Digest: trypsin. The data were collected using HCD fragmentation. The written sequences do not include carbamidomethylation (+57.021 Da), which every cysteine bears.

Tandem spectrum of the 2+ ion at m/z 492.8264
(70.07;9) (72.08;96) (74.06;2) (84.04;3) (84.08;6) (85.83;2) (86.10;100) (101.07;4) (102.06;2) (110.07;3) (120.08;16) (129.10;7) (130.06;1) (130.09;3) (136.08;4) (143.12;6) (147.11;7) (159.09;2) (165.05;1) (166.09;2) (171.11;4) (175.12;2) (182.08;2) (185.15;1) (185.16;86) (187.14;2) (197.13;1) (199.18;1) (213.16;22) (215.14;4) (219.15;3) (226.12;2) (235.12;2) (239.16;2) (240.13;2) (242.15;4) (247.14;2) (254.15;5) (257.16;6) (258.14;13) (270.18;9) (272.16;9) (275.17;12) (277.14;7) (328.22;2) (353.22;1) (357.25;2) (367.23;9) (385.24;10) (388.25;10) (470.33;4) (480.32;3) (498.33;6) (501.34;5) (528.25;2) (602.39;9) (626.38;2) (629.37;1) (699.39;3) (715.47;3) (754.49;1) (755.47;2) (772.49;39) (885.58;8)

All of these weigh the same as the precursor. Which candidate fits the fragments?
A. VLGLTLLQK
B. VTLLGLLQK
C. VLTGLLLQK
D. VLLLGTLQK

Answer: A, VLGLTLLQK.

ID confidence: 0.99
Interpreted peaks: 86.10 -> immonium L/I, 72.08 -> immonium V, 185.16 -> a(2)+, 772.49 -> y(7)+, 213.16 -> b(2)+, 258.14 -> y(2)-NH3+, 275.17 -> y(2)+, 388.25 -> y(3)+, 385.24 -> internal LGLT, 602.39 -> y(5)+, 270.18 -> b(3)+, 272.16 -> internal GLT, 885.58 -> y(8)+, 129.10 -> y(1)-H2O+, 147.11 -> y(1)+, 143.12 -> internal LG-CO, 84.08 -> immonium K-NH3, 257.16 -> y(2)-H2O+, 501.34 -> y(4)+, 254.15 -> internal GLT-H2O, 215.14 -> internal LT, 242.15 -> internal LQ, 171.11 -> internal LG, 101.07 -> immonium Q, 130.09 -> y(1)-NH3+, 715.47 -> y(6)+, 84.04 -> immonium Q-NH3, 187.14 -> internal LT-CO, 74.06 -> immonium T, 755.47 -> y(7)-NH3+, 328.22 -> internal LTL, 754.49 -> y(7)-H2O+, 197.13 -> internal LT-H2O